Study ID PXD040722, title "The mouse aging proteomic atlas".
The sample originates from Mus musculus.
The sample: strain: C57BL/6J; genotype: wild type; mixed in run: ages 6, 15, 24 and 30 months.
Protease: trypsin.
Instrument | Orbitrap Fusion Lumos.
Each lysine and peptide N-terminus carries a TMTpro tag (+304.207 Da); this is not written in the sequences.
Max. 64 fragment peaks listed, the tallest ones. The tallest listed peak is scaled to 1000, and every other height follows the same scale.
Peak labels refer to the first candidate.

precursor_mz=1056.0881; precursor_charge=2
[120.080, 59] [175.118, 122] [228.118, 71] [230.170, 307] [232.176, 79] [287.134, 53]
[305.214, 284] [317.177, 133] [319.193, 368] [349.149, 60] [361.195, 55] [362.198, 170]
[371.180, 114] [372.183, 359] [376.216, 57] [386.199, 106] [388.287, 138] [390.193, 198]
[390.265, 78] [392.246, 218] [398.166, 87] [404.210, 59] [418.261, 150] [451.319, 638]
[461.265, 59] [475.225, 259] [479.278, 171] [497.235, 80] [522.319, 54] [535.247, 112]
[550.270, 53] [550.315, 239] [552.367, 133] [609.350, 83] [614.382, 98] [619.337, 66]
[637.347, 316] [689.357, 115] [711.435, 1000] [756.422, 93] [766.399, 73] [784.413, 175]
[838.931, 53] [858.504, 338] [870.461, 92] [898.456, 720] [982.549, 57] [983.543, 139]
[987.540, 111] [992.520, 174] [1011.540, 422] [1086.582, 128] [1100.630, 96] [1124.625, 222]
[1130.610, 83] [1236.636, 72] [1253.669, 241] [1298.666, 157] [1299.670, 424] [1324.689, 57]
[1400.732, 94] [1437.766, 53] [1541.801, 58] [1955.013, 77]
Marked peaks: 451.32: y1 +K, 614.38: y2 +Y, 711.44: y3 +P, 858.50: y4 +F, 987.54: y5 +E, 1100.63: y6 +I, 392.25: b1 +S, 479.28: b2 +S, 550.32: b3 +A, 637.35: b4 +S, 784.41: b5 +F, 898.46: b6 +N, 1011.54: b7 +I, 1124.63: b8 +I, 1253.67: b9 +E, 1400.73: b10 +F, 461.27: b2-H2O, 619.34: b4-H2O, 766.40: b5-H2O, 1236.64: b9-NH3, 522.32: a3, 609.35: a4, 756.42: a5, 870.46: a6, 983.54: a7, 349.15: internal-SFN, 120.08: immonium F, 305.21: intact tag
Best candidate: SSASFNIIEFPYK
Confidence: firm
Runners-up: -
Modifications: only the fixed ones | Calculated mass: 2110.1596 Da | Precursor mass error: +1.0 ppm | Share of listed intensity explained: 57% | Bond coverage: 12 of 12 | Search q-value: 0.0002